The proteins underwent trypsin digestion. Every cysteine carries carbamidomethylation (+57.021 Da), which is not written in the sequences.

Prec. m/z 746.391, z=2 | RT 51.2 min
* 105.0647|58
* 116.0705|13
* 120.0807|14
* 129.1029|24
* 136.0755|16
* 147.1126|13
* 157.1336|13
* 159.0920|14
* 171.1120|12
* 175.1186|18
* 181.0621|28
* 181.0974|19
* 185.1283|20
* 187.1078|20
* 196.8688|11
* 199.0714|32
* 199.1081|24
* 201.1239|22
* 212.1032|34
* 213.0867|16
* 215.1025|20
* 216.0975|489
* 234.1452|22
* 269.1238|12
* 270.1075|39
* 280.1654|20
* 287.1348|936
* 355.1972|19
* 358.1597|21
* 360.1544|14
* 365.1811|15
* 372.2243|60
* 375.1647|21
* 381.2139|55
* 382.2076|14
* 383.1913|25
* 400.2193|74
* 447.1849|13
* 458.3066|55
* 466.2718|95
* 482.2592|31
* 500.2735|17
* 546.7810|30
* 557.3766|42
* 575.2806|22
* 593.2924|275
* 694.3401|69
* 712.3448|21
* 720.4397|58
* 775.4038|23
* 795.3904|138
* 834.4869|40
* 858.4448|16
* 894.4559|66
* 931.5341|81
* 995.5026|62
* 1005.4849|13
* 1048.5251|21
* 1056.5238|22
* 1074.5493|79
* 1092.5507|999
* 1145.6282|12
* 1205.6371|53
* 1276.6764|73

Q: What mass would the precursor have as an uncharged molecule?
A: From (m/z − 1.00728) × 2 we get 1490.767 Da.

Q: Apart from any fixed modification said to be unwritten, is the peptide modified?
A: Modifications to report: none.

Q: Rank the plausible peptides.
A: SQALPTVTTPDFSK
Est. probability: 99%
Runners-up: nothing close

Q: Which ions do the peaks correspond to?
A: 120.0807 = imm(F), 129.1029 = y1-H2O, 147.1126 = y1, 157.1336 = internal-AL-CO, 171.1120 = internal-PT-CO, 181.0974 = internal-PT-H2O, 185.1283 = internal-AL, 199.0714 = b2-NH3, 199.1081 = internal-PT, 201.1239 = internal-TV, 213.0867 = internal-PD, 216.0975 = b2, 234.1452 = y2, 269.1238 = b3-H2O, 270.1075 = b3-NH3, 287.1348 = b3, 360.1544 = internal-PDF, 372.2243 = a4, 381.2139 = y3, 382.2076 = b4-H2O, 383.1913 = b4-NH3, 400.2193 = b4, 447.1849 = internal-PDFS, 500.2735 = internal-PTVTT, 546.7810 = y10(2+), 575.2806 = y5-H2O, 593.2924 = y5, 694.3401 = y6, 795.3904 = y7, 894.4559 = y8, 995.5026 = y9, 1074.5493 = y10-H2O, 1092.5507 = y10, 1205.6371 = y11, 1276.6764 = y12